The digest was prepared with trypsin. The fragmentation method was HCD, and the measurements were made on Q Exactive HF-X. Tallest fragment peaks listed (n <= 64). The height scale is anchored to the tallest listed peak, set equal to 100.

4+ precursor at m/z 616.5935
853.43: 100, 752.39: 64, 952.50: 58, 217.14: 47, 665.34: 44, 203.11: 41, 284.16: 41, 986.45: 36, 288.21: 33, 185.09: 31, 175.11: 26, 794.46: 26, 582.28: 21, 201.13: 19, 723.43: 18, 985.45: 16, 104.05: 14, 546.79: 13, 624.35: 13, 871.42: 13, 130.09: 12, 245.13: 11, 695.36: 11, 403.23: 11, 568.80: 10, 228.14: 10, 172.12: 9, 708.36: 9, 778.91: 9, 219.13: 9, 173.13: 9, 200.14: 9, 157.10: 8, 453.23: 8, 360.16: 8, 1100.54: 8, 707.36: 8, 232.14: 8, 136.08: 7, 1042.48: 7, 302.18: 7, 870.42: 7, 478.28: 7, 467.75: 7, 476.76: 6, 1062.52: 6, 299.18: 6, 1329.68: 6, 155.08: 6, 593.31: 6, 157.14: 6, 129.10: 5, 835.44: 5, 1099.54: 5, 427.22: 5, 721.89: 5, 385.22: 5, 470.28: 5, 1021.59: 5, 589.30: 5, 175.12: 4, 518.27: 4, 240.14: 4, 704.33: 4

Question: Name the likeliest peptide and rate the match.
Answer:
1) KGVNAPGVAINLPGITEKDADDIR, 0.99

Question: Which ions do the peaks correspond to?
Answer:
mz,ion
175.12,y1
228.14,GVA internal
284.16,b6++
288.21,y2
299.18,AIN internal
470.28,b5
589.30,y5
624.35,b7
665.34,y12++
704.33,y6
721.89,y13++
723.43,b8
778.91,y14++
794.46,b9
1021.59,b11
1062.52,y9
1329.68,y12